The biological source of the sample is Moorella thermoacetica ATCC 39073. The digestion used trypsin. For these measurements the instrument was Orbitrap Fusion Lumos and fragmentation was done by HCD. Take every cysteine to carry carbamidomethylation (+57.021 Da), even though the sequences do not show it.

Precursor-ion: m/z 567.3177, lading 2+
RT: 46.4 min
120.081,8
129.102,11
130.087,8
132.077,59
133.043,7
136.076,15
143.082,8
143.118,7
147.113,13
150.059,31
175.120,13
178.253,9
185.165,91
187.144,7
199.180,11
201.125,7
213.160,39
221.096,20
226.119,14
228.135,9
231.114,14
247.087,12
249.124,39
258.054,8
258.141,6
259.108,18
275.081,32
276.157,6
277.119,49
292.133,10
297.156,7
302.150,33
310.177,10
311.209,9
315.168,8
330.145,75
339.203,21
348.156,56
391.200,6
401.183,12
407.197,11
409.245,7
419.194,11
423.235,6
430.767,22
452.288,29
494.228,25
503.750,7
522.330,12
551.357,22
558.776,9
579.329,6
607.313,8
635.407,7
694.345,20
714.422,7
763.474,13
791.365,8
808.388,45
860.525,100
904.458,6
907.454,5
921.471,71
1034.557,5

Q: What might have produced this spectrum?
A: VIINSISMEK
Match probability: 85%
Also possible: VLINSISMEK 15%

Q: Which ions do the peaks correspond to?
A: y1 = 147.113; y2 = 276.157; y3 = 407.197; y4 = 494.228; y5 = 607.313; y6 = 694.345; y7 = 808.388; y8 = 921.471; y9 = 1034.557; b2 = 213.160; y1-H2O = 129.102; y1-NH3 = 130.087; y7-NH3 = 791.365; a2 = 185.165; internal-INS-H2O = 297.156; internal-INS = 315.168; internal-SISM = 419.194

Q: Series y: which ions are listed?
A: y1, y2, y3, y4, y5, y6, y7, y8 and y9.

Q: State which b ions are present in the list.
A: b2.

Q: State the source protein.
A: 5-methyltetrahydrofolate--homocysteine S-methyltransferase (Moth_1318, Q2RIV8), residues 94 to 103 (other genes whose proteins hold it: 4).